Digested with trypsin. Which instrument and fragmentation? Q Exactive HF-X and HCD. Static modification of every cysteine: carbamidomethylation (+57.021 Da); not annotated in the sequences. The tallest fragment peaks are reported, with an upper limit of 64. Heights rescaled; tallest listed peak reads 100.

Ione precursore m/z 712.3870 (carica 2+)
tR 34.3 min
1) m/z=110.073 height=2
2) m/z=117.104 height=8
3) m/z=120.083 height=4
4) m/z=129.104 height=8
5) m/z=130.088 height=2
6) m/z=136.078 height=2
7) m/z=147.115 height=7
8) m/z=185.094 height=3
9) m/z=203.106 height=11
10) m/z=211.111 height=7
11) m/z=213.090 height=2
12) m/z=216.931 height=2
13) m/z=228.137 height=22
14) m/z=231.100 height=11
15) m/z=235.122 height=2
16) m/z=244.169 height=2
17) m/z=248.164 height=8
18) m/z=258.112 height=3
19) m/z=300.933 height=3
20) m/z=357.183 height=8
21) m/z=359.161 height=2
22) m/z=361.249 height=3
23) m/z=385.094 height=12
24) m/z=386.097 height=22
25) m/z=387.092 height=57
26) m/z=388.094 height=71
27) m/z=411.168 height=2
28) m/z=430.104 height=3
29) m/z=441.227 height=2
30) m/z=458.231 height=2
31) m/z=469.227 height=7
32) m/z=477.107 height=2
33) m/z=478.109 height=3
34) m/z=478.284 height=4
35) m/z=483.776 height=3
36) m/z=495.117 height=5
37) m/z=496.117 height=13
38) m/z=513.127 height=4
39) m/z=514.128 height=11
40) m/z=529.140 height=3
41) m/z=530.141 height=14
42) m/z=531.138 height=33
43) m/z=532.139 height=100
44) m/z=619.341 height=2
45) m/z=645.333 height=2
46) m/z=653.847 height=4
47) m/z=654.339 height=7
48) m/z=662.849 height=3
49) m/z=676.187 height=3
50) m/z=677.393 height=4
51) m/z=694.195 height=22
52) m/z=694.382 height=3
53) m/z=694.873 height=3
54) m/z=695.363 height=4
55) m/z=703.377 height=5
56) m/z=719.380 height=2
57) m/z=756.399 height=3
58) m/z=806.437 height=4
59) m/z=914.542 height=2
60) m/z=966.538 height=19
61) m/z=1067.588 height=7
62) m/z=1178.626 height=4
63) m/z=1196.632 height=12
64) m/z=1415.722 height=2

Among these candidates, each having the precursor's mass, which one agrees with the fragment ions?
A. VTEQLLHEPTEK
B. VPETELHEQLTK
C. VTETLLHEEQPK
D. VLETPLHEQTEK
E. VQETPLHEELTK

Choose E, VQETPLHEELTK. b and y ions that find a matching peak: 5 for A, 4 for B, 3 for C, 2 for D and 13 for E.

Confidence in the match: 99%
Peak labels: b2 228.137, y8 966.538, y10 1196.632, y2 248.164, y1-H2O 129.104, b3 357.183, b2-NH3 211.111, y11-NH3(2+) 654.339, y1 147.115, y9 1067.588, parent-H2O(2+) 703.377, y11-H2O(2+) 653.847, y10-H2O 1178.626, y6 756.399, y3 361.249, y11(2+) 662.849, y8(2+) 483.776, y5 619.341, y1-NH3 130.088, imm(H) 110.073, b4 458.231, internal PLHEEL 719.380, internal QET 359.161